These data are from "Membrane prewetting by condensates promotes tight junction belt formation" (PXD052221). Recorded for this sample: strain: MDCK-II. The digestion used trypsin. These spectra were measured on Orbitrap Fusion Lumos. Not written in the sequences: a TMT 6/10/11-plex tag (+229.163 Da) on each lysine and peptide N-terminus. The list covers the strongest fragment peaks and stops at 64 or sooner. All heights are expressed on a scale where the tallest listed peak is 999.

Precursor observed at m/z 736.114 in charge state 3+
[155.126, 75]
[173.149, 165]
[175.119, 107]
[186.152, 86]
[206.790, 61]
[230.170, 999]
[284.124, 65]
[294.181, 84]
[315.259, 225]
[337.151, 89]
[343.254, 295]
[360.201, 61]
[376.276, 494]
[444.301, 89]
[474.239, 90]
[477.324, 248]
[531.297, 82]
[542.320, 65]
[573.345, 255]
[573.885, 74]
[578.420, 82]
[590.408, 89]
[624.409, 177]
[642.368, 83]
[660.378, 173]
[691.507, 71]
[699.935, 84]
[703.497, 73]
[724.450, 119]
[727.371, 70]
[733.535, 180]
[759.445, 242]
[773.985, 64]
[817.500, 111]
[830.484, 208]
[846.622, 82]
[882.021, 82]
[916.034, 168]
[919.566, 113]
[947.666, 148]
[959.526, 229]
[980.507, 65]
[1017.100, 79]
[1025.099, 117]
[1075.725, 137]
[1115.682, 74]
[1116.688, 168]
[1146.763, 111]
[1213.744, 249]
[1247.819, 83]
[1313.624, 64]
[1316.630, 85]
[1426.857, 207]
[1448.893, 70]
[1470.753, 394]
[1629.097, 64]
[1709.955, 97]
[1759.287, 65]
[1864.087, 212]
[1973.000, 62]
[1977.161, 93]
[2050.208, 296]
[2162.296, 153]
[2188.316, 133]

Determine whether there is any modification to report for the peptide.
No modification to report.

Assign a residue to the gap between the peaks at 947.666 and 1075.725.
Gap 128.059: glutamine (Q), residue mass 128.059.

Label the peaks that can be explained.
376.28	y1 +K
733.54	y2 +K
846.62	y3 +I
947.67	y4 +T
1075.73	y5 +Q
1146.76	y6 +A
573.89	y6++
1247.82	y7 +T
624.41	y7++
724.45	y9++ +AE
773.99	y10++ +V
817.50	y11++ +S
882.02	y12++ +E
1864.09	y13 +T
343.25	b1 +I
444.30	b2 +T
573.35	b3 +E
660.38	b4 +S
759.45	b5 +V
830.48	b6 +A
959.53	b7 +E
916.03	b13++
642.37	b4-H2O
315.26	a1
230.17	cleaved tag

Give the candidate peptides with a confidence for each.
ITESVAETAQTIKK 99%

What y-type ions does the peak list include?
y1, y2, y3, y4, y5, y6, y7, y9, y10, y11, y12 and y13.